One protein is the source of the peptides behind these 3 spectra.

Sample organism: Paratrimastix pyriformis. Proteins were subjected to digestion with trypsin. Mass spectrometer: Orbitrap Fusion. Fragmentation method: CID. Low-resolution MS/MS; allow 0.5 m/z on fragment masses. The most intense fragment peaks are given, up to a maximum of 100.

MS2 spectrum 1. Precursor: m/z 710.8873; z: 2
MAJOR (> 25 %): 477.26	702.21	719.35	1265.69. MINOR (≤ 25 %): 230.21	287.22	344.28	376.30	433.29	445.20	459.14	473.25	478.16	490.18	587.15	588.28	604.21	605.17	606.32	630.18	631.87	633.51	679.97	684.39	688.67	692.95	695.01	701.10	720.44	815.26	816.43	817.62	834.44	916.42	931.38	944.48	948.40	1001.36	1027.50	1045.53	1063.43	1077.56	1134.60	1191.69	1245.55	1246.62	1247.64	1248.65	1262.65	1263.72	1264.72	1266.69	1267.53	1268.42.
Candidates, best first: {"[TMT6plex]-GGENDLETK[TMT6plex]": 0.99}
Fragment ions:
719.35,y4
477.26,y2
944.48,b7
948.40,y6
473.25,b3
606.32,y3
376.30,y1
815.26,b6
1045.53,b8
587.15,b4
834.44,y5
1134.60,y8
445.20,a3
720.44,y4 iso1
287.22,b1
1027.50,b8-H2O
916.42,a7
344.28,b2
478.16,y2 iso1

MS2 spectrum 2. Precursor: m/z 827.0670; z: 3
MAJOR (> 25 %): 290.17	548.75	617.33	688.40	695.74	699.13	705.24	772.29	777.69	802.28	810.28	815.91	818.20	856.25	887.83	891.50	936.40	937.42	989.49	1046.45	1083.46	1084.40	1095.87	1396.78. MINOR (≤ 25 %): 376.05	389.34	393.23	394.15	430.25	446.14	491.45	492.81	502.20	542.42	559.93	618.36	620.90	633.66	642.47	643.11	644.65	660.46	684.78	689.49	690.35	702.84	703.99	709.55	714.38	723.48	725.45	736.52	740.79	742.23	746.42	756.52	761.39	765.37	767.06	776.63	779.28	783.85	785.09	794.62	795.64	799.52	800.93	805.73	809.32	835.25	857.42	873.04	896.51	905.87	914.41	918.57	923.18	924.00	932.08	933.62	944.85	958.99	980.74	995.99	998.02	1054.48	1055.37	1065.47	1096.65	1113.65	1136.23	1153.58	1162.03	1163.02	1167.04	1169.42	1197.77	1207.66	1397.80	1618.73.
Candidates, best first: {"[TMT6plex]-EGFAAWYDNIM[Oxidation]TFADIVDR": 0.99}
Fragment ions:
699.13,b10++
887.83,y14++
891.50,b6
1095.87,b17++
617.33,y5
688.40,y6
1046.45,b16++
1083.46,y9
936.40,y8
772.29,b11++
989.49,b15++
1396.78,b10
290.17,y2
937.42,y8 iso1
389.34,y3
502.20,y4
1054.48,b7
542.42,y9++
1397.80,b10 iso1
932.08,b14++
1055.37,b7 iso1
618.36,y5 iso1
896.51,b13++
689.49,y6 iso1
642.47,b9++
958.99,y16++

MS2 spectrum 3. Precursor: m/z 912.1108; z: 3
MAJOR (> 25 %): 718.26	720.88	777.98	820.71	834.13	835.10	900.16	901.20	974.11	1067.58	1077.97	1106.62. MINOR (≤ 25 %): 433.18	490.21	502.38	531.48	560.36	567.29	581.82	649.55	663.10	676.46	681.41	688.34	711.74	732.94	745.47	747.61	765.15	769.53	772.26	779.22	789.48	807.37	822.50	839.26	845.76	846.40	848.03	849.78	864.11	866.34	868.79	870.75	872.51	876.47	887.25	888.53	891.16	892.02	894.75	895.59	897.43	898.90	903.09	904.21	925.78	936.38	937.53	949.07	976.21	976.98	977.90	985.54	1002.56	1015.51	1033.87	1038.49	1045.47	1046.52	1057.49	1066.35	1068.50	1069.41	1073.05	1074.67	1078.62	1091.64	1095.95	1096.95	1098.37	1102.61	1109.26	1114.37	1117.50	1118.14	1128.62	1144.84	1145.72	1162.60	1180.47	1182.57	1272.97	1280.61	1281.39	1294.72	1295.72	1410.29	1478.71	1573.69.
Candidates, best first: {"[TMT6plex]-DREGFAAWYDNIMTFADIVDR": 0.99}
Fragment ions:
720.88,b10++
777.98,b11++
900.16,b13++
1067.58,y9
1294.72,y11
891.16,b13-H2O++
1295.72,y11 iso1
502.38,y4
1068.50,y9 iso1
1117.50,y19++ or b17++
688.34,y6
1280.61,b20++
581.82,b8++ or y10-H2O++
936.38,y8
888.53,b6-NH3
1162.60,b8

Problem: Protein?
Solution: proline--tRNA ligase (PAPYR_8004, A0ABQ8UBN1).

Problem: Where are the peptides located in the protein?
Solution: DREGFAAWYDNIMTFADIVDR (93-113), EGFAAWYDNIMTFADIVDR (95-113), GGENDLETK (181-189).

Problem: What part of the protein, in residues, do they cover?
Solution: 30 of 570 residues (5%).